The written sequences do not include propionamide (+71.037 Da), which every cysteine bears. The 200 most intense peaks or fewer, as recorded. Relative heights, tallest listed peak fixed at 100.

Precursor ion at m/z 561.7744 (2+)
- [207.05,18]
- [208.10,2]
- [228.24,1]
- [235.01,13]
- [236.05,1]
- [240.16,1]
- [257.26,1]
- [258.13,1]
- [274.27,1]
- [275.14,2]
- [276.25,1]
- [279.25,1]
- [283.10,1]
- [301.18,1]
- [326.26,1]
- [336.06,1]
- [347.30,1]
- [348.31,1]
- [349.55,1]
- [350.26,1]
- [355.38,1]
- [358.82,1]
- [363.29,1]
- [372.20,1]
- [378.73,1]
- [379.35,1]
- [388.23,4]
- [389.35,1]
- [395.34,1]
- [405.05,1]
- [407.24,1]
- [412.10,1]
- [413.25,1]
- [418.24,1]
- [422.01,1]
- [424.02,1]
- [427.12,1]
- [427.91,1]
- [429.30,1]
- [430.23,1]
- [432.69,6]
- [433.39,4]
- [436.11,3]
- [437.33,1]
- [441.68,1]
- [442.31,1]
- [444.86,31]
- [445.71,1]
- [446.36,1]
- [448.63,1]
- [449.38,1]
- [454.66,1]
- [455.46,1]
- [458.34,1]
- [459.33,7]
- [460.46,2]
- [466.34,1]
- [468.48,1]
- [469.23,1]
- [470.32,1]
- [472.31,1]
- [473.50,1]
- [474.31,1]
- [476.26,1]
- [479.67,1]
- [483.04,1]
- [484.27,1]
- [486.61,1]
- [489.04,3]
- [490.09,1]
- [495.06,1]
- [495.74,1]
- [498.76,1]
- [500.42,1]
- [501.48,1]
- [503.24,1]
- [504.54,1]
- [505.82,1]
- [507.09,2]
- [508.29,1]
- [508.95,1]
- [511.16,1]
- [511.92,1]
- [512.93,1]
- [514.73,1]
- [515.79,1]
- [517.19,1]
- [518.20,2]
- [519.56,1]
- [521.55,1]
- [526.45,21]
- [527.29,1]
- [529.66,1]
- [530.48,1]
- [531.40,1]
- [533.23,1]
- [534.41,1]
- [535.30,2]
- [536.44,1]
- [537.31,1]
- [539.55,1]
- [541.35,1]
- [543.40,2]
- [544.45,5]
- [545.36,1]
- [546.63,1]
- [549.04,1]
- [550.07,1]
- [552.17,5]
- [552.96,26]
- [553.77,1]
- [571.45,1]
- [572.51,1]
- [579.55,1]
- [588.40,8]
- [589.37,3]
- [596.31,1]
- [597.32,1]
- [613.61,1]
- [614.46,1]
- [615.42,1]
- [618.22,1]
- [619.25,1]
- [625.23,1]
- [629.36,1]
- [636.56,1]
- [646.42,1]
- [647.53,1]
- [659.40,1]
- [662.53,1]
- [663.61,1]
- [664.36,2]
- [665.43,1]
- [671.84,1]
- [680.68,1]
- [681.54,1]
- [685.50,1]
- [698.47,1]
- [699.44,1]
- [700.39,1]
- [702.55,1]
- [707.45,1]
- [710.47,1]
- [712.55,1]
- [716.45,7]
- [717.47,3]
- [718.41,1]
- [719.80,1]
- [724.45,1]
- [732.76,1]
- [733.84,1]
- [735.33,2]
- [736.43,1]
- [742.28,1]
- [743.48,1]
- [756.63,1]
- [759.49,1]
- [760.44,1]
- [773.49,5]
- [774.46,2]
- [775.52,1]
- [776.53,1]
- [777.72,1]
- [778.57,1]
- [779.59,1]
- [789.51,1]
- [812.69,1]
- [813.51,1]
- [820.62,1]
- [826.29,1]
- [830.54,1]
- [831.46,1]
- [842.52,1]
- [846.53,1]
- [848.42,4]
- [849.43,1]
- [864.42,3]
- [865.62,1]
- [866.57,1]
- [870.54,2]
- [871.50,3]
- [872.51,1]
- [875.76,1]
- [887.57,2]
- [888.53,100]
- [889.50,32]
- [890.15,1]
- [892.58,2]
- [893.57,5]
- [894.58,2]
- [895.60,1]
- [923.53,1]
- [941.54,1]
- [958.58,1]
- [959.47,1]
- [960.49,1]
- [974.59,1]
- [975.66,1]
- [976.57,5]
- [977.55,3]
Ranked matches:
  AYN(deam)GQEALQK 99%
Mods: deamidation on N3
Calculated mass: 1121.5353 Da
Precursor mass error: -0.9 ppm
Intensity explained: 71%
Backbone bonds with an ion: 9 of 9
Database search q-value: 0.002
Fragment ions: 207.05: a2+, 235.01: b2+, 275.14: y2+, 388.23: y3+, 389.35: y3+ isotope, 444.86: y8++, 459.33: y4+, 460.46: y4+ isotope, 518.20: b5-NH3+, 526.45: y9++, 552.96: prec-H2O++, 588.40: y5+, 589.37: y5+ isotope, 664.36: b6+, 665.43: b6+ isotope, 716.45: y6+, 735.33: b7+, 736.43: b7+ isotope, 773.49: y7+, 774.46: y7+ isotope, 848.42: b8+, 849.43: b8+ isotope, 870.54: y8-H2O+, 871.50: y8-NH3+, 872.51: y8-NH3+ isotope, 888.53: y8+, 889.50: y8+ isotope, 976.57: b9+, 977.55: b9+ isotope

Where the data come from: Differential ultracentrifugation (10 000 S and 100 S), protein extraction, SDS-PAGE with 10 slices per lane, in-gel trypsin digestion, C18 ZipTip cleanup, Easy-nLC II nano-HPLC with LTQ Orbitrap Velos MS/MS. Digest: trypsin. The mass spectrometer used was LTQ Orbitrap Velos, with CID as the fragmentation method. Fragment masses are of low resolution, good to about 0.5 m/z.